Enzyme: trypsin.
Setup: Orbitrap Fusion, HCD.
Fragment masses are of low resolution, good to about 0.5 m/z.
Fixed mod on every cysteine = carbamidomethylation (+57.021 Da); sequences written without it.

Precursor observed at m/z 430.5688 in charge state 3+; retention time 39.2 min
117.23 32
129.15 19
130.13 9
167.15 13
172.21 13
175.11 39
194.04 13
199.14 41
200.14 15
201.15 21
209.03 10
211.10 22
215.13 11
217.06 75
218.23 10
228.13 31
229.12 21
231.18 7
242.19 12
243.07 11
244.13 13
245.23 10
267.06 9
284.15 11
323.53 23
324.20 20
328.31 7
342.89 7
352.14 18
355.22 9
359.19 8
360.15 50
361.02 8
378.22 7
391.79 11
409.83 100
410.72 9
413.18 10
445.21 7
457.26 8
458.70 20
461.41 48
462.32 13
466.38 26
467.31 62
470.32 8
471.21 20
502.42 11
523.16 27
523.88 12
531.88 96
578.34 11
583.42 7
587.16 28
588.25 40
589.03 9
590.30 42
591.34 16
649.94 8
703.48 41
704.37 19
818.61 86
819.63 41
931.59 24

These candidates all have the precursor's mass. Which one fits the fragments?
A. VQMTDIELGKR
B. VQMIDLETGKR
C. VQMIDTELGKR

B, VQMIDLETGKR. Matching the b and y ions to the spectrum gives 7 for A, 15 for B and 12 for C.

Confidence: confident, 99%
Peaks accounted for: 175.11 y1, 360.15 y3, 461.41 y4, 231.18 y4(2+), 590.30 y5, 703.48 y6, 352.14 y6(2+), 818.61 y7, 409.83 y7(2+), 931.59 y8, 466.38 y8(2+), 531.88 y9(2+), 228.13 b2, 359.19 b3, 211.10 b2-NH3, 361.02 y3 iso1, 462.32 y4 iso1, 591.34 y5 iso1, 704.37 y6 iso1, 819.63 y7 iso1